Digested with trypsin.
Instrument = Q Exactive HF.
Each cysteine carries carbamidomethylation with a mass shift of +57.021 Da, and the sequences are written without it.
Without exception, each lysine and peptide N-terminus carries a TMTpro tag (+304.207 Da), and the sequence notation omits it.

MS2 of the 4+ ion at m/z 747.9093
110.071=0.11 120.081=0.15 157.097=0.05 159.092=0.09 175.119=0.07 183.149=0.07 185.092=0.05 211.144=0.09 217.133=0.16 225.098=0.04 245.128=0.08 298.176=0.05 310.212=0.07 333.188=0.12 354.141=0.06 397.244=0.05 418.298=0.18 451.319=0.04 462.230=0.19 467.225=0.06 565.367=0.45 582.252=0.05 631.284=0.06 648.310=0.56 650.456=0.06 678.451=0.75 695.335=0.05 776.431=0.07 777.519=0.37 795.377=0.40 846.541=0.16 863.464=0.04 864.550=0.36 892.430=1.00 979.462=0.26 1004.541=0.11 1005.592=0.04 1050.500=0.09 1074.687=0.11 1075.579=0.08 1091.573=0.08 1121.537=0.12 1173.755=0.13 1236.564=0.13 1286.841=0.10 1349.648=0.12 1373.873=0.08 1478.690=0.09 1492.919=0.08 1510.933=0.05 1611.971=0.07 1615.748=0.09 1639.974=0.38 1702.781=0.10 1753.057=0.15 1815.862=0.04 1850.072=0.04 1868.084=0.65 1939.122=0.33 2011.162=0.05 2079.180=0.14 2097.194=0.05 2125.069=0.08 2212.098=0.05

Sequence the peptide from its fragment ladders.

The precursor, m/z 747.9093 with charge state 4+, has neutral mass 2987.608 Da.

The y series is read from the C-terminus and starts from water plus a proton (19.018):
y1 175.119: +156.101 = R
y3 333.188: +158.069 = possibly A + S, or G + T (order not shown)
y4 462.230: +129.042 = E
y5 648.310: +186.080 = W
y6 795.377: +147.067 = F
y7 892.430: +97.053 = P
y8 979.462: +87.032 = S
y9 1050.500: +71.038 = A
y10 1121.537: +71.037 = A
y11 1236.564: +115.027 = D
y12 1349.648: +113.084 = L/I
y13 1478.690: +129.042 = E
y14 1615.748: +137.058 = H
y15 1702.781: +87.033 = S
y16 1815.862: +113.081 = L/I
y? 2125.069: +309.207 = a gap of unknown composition
y? 2212.098: +87.029 = S
How far from the last y ion to MH+? 776.52 = a gap of unknown composition

Series: b; read from: N-terminus; start: a proton (1.007):
b1 418.298: +417.291 = L/I with the terminal +304.21
b2 565.367: +147.069 = F
b3 678.451: +113.084 = L/I
b4 777.519: +99.068 = V
b5 864.550: +87.031 = S
b7 1074.687: +210.137 = possibly L/I + P (order not shown)
b8 1173.755: +99.068 = V
b9 1286.841: +113.086 = L/I
b10 1373.873: +87.032 = S
b11 1510.933: +137.060 = H
b12 1639.974: +129.041 = E
b13 1753.057: +113.083 = L/I
b14 1868.084: +115.027 = D
b15 1939.122: +71.038 = A
b17 2097.194: +158.072 = possibly A + S, or G + T (order not shown)

What the steps support is LFLVS{210.137}VLSHELDAASPFWE{158.069}R; they leave the rest open. Leu and Ile weigh the same, so both are written L.

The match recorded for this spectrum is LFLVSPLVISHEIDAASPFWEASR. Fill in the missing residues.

The gap of 210.137 is PL, calculated 210.137.
The gap of 158.069 is AS, calculated 158.069.
Its calculated mass is 2987.608 Da, and the precursor gives 2987.608.

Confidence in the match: 99%
Peak assignments:
110.07  imm. H
120.08  imm. F
157.10  internal SP-CO
159.09  imm. W
175.12  y1+
183.15  internal PL-CO
185.09  internal SP
211.14  internal PL
217.13  internal PF-CO
225.10  internal SH
245.13  internal PF
298.18  internal SPL
310.21  internal PLV
333.19  y3+
354.14  internal SHE
397.24  internal LVSP
418.30  b1+
462.23  y4+
467.23  internal ISHE
565.37  b2+
631.28  y5-NH3+
648.31  y5+
650.46  a3+
678.45  b3+
777.52  b4+
795.38  y6+
846.54  b5-H2O+
864.55  b5+
892.43  y7+
979.46  y8+
1005.59  b16++
1050.50  y9+
1074.69  b7+
1121.54  y10+
1173.76  b8+
1236.56  y11+
1286.84  b9+
1349.65  y12+
1373.87  b10+
1478.69  y13+
1492.92  b11-H2O+
1510.93  b11+
1611.97  a12+
1615.75  y14+
1639.97  b12+
1702.78  y15+
1753.06  b13+
1815.86  y16+
1850.07  b14-H2O+
1868.08  b14+
1939.12  b15+
2079.18  b17-H2O+
2097.19  b17+
2125.07  y19+
2212.10  y20+